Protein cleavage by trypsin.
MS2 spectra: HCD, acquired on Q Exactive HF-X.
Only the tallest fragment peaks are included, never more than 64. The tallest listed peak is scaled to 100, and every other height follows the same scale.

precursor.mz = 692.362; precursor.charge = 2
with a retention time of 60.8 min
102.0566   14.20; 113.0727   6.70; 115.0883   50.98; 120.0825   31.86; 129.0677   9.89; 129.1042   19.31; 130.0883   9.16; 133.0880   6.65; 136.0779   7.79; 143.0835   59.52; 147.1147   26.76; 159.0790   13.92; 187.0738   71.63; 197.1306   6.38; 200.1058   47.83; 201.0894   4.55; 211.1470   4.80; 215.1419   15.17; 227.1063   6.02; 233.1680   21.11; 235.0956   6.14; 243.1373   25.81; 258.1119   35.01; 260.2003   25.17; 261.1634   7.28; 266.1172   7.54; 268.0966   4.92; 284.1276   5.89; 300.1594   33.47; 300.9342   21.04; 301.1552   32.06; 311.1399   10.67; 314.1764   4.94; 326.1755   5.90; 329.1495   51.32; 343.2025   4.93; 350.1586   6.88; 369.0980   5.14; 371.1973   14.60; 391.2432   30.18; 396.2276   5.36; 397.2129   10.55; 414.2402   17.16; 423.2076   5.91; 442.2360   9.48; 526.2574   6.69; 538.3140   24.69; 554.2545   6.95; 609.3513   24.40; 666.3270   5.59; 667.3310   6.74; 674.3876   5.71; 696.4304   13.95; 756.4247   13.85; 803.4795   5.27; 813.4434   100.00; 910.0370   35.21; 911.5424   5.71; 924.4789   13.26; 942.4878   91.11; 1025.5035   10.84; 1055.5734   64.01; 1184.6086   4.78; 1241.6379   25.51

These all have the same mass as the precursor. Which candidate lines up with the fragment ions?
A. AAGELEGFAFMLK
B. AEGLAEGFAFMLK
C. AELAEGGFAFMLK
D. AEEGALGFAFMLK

AAGELEGFAFMLK (A).

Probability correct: 0.99
Fragment annotation:
813.44,y7
942.49,y8
187.07,int(GE)
1055.57,y9
143.08,b2
329.15,b4
115.09,a2
200.11,b3
258.11,int(AGE)
300.16,int(GEL)
301.16,a4
120.08,imm F
391.24,y3
147.11,y1
243.14,int(EL)
1241.64,y11
260.20,y2
538.31,y4
609.35,y5
129.10,y1-H2O
414.24,a5
215.14,int(EL-CO)
371.20,int(AGEL)
102.06,imm E
159.08,int(GE-CO)
756.42,y6
924.48,y8-H2O
311.14,b4-H2O
129.07,int(AG)
442.24,b5
130.09,y1-NH3
350.16,int(AFM)
423.21,int(GFAF)
1184.61,y10